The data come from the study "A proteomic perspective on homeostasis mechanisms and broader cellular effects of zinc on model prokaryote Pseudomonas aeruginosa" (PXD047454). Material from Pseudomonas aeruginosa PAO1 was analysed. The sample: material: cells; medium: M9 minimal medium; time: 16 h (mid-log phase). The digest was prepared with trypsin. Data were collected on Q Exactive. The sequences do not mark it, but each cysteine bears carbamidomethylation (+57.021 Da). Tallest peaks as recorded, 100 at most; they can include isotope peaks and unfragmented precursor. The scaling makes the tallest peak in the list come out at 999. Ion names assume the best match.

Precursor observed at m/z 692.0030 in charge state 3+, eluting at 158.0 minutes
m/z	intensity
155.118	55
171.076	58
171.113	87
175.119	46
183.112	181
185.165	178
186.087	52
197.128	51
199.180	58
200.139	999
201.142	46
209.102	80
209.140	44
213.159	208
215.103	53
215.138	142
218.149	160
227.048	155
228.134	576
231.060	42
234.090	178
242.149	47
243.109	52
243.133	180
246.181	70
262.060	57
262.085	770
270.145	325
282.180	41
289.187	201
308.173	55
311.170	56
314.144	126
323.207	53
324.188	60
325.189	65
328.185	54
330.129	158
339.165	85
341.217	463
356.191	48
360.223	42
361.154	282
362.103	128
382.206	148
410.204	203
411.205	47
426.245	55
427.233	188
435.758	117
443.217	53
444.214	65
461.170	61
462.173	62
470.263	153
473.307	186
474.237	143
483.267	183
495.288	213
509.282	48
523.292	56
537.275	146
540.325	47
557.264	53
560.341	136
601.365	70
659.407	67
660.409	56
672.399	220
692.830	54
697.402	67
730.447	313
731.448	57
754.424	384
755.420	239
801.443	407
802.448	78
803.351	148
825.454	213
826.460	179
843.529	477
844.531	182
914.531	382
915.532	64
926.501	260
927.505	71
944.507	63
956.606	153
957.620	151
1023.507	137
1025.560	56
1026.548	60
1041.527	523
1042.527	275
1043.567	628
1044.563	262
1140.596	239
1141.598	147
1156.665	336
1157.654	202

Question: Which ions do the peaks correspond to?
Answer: {"200.139": "y2-H2O", "201.142": "y2-H2O isotope", "218.149": "y2", "234.090": "a2", "262.085": "b2", "289.187": "y3", "308.173": "LGH internal", "328.185": "LVD internal", "330.129": "VDD internal", "361.154": "b3", "362.103": "DDM internal", "426.245": "y4", "461.170": "VDDM internal", "474.237": "b4", "483.267": "y5", "697.402": "y7", "754.424": "y8", "803.351": "b7", "825.454": "y9", "826.460": "y9 isotope", "926.501": "y10", "927.505": "y10 isotope", "1023.507": "y11-H2O", "1041.527": "y11", "1042.527": "y11 isotope", "1140.596": "y12", "1141.598": "y12 isotope"}

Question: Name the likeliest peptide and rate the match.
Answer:
  TCVLVDDMVDTAGTLGHAAK (confidence 99%)
Likely also present: NLLEIEAQNLVK, 2+, precursor 692.39. Ions: b2 228.134, y2 246.181, b3 341.217, b4 470.263, y4 473.307, y5 601.365, y6 672.399, y7 801.443, y8 914.531, y9 1043.567